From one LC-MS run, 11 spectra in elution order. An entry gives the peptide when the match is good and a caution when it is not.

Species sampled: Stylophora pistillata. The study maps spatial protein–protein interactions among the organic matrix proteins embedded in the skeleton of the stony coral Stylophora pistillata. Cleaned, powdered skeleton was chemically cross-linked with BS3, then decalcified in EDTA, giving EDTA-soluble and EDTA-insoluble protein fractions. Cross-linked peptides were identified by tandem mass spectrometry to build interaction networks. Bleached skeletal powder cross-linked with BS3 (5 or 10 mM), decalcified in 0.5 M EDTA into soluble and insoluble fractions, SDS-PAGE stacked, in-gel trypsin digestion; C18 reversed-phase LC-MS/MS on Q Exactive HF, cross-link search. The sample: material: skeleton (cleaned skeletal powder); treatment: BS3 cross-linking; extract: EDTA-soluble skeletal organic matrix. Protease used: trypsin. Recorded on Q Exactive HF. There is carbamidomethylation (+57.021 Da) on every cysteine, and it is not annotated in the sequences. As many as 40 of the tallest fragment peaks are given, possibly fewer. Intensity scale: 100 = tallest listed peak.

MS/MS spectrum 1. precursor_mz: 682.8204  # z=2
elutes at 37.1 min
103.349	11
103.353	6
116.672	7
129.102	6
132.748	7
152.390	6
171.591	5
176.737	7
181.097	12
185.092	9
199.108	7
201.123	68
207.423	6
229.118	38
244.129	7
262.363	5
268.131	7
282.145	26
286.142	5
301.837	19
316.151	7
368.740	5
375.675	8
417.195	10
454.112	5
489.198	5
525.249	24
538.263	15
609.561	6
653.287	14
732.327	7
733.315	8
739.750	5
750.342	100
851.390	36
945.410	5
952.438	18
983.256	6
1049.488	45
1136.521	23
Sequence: DISPTTPN(deam)NNYK, probability 0.90
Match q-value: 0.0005
Residues whose order the peaks leave open: D1-I2, N9-K12
What each peak is: y1-H2O at 129.102, internal-PT-H2O at 181.097, internal-SP at 185.092, internal-PT at 199.108, a2 at 201.123, b2 at 229.118, internal-SPT-H2O at 268.131, internal-SPT at 286.142, b3 at 316.151, y6²⁺ at 375.675, y7-H2O²⁺ at 417.195, y9²⁺ at 525.249, y4 at 538.263, y5 at 653.287, y6-NH3 at 733.315, y6 at 750.342, y7 at 851.390, y8 at 952.438, y9 at 1049.488, y10 at 1136.521

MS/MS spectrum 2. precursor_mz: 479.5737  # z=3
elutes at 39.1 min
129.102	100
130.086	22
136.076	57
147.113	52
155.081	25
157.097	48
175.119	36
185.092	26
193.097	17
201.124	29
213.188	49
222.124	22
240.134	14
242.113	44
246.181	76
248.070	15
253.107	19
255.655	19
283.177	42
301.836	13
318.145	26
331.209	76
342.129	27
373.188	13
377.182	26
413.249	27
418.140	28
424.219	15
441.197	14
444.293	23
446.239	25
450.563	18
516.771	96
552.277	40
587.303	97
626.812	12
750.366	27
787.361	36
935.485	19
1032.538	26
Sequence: not identified

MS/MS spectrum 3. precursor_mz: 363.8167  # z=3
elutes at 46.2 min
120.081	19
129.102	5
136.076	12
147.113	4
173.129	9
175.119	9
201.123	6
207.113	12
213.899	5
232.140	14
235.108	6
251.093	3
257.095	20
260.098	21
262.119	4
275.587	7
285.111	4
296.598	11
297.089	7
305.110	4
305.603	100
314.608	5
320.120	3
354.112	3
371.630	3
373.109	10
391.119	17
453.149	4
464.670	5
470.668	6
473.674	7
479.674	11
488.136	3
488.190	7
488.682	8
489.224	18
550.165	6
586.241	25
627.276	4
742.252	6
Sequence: ISFDNPCGR plus an aluminium ion in place of three protons (+23.958 Da), site not determined, probability 0.90
What each peak is: Imm-F at 120.081, a2 at 173.129, y1 at 175.119, b2 at 201.123, y2 at 232.140, y6²⁺ at 371.630, y8-H2O²⁺ at 479.674, internal-SFD(al)N at 488.136, y8²⁺ at 488.682, y4 at 489.224, y5-NH3 at 586.241, y6 at 742.252

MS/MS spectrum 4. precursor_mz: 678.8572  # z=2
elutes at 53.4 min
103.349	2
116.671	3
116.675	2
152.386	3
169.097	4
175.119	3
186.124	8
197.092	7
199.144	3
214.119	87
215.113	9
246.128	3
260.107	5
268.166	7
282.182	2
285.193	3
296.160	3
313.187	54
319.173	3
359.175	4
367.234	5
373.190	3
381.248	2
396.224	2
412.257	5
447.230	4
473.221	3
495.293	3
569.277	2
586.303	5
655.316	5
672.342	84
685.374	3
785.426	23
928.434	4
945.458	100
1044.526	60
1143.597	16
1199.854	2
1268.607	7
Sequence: VNVVCLPQQGSR, probability 0.75
What each peak is: y1 at 175.119, a2 at 186.124, b2-NH3 at 197.092, internal-VV at 199.144, b2 at 214.119, internal-VC at 260.107, a3 at 285.193, b3-NH3 at 296.160, b3 at 313.187, y3 at 319.173, internal-VVC at 359.175, internal-VCL at 373.190, b4 at 412.257, y4 at 447.230, internal-NVVC at 473.221, y6-NH3 at 655.316, y6 at 672.342, b6 at 685.374, y7 at 785.426, y8-NH3 at 928.434, y8 at 945.458, y9 at 1044.526, y10 at 1143.597

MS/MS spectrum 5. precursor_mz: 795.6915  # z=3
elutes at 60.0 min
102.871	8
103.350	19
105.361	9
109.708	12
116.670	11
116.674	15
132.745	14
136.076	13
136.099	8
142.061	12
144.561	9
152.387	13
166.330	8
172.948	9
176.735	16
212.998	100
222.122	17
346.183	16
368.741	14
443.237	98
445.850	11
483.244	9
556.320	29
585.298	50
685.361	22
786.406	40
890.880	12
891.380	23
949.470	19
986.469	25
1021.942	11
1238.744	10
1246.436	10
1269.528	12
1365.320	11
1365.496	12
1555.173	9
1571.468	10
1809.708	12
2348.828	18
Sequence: DLTN(deam)RWAQQCCYTEIPGGGR selected as M+2, probability 0.70; or DLTNRWAQ(deam)QCCYTEIPGGGR selected as M+2, probability 0.20
What each peak is for the leading candidate: Imm-Y at 136.076, y5²⁺ at 222.122, y4 at 346.183, y5 at 443.237, y6 at 556.320, y7 at 685.361, y8 at 786.406, y9 at 949.470, b8 at 986.469, y11 at 1269.528, b14-H2O at 1809.708

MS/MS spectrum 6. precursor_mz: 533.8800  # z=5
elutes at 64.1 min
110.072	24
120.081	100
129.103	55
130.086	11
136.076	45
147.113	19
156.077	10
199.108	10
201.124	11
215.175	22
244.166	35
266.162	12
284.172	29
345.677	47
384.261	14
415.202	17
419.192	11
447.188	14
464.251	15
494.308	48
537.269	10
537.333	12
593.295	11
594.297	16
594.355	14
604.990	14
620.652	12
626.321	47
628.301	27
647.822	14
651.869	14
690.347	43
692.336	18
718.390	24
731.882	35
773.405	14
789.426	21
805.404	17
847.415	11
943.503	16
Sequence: LKAQYGGAPGLMCDN(deam)IRPVQPLHK selected as M+1, probability 0.65; or LKAQYGGAPGLMCDNIRPVQ(deam)PLHK selected as M+1, probability 0.25
What each peak is for the leading candidate: Imm-H at 110.072, y1-H2O at 129.103, y1-NH3 at 130.086, Imm-Y at 136.076, y1 at 147.113, y2-H2O at 266.162, y2 at 284.172, y4 at 494.308, b7 at 718.390, b8 at 789.426, b10 at 943.503

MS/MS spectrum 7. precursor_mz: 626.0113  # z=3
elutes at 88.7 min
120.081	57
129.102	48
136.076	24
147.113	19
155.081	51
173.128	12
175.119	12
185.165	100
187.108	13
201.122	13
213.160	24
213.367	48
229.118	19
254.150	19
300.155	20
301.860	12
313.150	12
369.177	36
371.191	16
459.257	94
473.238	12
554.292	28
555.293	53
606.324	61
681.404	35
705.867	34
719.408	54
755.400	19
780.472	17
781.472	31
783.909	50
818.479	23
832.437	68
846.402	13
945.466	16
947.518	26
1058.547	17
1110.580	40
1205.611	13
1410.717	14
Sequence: VIPGVN(deam)GKYEVLFPSGAK, probability 0.98
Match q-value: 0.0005
Residues whose order the peaks leave open: V1-I2, N6-K8, P14-A17
What each peak is: Imm-F at 120.081, y1-H2O at 129.102, Imm-Y at 136.076, y1 at 147.113, internal-PG at 155.081, a2 at 185.165, y2-NH3 at 201.122, b2 at 213.160, internal-EV at 229.118, internal-PGV at 254.150, internal-PSGA at 313.150, internal-PGVN(deam) at 369.177, y5 at 459.257, internal-PGVN(deam)GK at 554.292, y16³⁺ at 555.293, y6 at 606.324, y13²⁺ at 705.867, y7 at 719.408, y14²⁺ at 755.400, y15²⁺ at 783.909, y8 at 818.479, y16²⁺ at 832.437, y9 at 947.518, b10 at 1058.547, y10 at 1110.580, y13 at 1410.717

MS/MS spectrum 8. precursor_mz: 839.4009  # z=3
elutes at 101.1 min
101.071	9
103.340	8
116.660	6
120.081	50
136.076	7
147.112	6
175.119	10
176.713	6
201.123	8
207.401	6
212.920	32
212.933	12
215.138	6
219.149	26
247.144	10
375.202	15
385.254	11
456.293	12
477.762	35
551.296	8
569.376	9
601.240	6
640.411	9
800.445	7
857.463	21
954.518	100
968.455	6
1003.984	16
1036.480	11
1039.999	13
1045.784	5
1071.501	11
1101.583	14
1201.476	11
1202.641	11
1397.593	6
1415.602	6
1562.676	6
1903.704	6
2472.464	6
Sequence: FVQAADM(ox)AVDDITFPGCALAPIR, carrying a sodium ion in place of a proton (+21.982 Da) at an undetermined site, probability 0.90
What each peak is: Imm-Q at 101.071, Imm-F at 120.081, y1 at 175.119, internal-IT at 215.138, a2 at 219.149, b2 at 247.144, b3 at 375.202, y3 at 385.254, y4 at 456.293, y9²⁺ at 477.762, y10²⁺ at 551.296, y5 at 569.376, y6 at 640.411, y7 at 800.445, y8 at 857.463, y9 at 954.518, y20²⁺ at 1071.501, y10 at 1101.583, b11 at 1201.476, y11 at 1202.641, b13-H2O at 1397.593, b13 at 1415.602, b14 at 1562.676

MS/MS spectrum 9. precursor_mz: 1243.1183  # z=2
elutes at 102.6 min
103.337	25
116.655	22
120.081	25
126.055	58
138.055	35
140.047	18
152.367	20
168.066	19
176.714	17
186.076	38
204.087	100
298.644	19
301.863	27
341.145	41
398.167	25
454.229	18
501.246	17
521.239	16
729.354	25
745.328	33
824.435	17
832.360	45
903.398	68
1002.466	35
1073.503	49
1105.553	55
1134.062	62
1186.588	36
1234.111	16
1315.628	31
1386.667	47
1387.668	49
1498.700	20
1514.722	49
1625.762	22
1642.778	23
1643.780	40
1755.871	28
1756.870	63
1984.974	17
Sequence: AFGPGADILQQAELAVASHSDCVK selected as M+1, probability 0.95
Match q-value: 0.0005
Residues whose order the peaks leave open: A1-A6, D7-I8, H19-S20, D21-K24
What each peak is: Imm-F at 120.081, internal-PGAD at 341.145, internal-PGADI at 454.229, b6 at 501.246, y4 at 521.239, b8 at 729.354, y6 at 745.328, b9-H2O at 824.435, y7 at 832.360, y8 at 903.398, y9 at 1002.466, y10 at 1073.503, y11 at 1186.588, y12 at 1315.628, y13 at 1386.667, y13 isotope at 1387.668, y14 at 1514.722, y15-NH3 at 1625.762, y15 at 1642.778, y15 isotope at 1643.780, y16 at 1755.871, y16 isotope at 1756.870

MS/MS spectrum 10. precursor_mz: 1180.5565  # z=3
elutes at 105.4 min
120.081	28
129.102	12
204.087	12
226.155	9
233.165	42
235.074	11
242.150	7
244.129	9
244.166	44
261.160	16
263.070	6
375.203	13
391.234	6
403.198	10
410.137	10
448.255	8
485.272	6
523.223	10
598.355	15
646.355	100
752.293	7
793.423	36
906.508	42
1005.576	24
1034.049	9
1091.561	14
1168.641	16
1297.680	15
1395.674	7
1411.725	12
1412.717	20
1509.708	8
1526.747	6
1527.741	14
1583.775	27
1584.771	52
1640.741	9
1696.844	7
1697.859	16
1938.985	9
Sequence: IFNM(ox)GGNSEM(diox)MLNKGALTGNNEYVLFPTGFPK, probability 0.15; or IFNM(ox)GGNSEMM(diox)LNKGALTGNNEYVLFPTGFPK, probability 0.15
Too few site-determining ions to place the modification firmly.
What each peak is for the leading candidate: Imm-F at 120.081, y1-H2O at 129.102, y2-H2O at 226.155, a2 at 233.165, internal-GAL at 242.150, y2 at 244.166, b2 at 261.160, b3 at 375.203, y3 at 391.234, internal-FPTG at 403.198, y4 at 448.255, y6 at 646.355, y7 at 793.423, y8 at 906.508, y9 at 1005.576, y10 at 1168.641, y11 at 1297.680, y25²⁺ at 1395.674, y12 at 1411.725, y12 isotope at 1412.717, y28²⁺ at 1509.708

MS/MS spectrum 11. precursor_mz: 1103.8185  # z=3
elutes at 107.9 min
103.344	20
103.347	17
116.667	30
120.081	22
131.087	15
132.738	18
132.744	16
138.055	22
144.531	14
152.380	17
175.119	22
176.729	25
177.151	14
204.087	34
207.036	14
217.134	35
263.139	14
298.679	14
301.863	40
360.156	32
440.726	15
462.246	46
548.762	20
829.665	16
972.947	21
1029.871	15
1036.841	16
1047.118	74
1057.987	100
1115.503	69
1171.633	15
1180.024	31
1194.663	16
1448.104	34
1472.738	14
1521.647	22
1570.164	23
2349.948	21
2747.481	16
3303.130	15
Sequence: AVPFDCNFEN(deam)GICSWSQSITDRFDWTR, probability 0.90
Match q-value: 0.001
Residues whose order the peaks leave open: A1-V2, D5-F8, G11-I19, T20-D21, R22-D24, W25-T26
What each peak is: Imm-F at 120.081, y1 at 175.119, internal-PFD at 360.156, y6²⁺ at 440.726, y3 at 462.246, y8²⁺ at 548.762, y25³⁺ at 1047.118, y17²⁺ at 1057.987, y18²⁺ at 1115.503, y19²⁺ at 1180.024, y23²⁺ at 1448.104, y24²⁺ at 1521.647, y25²⁺ at 1570.164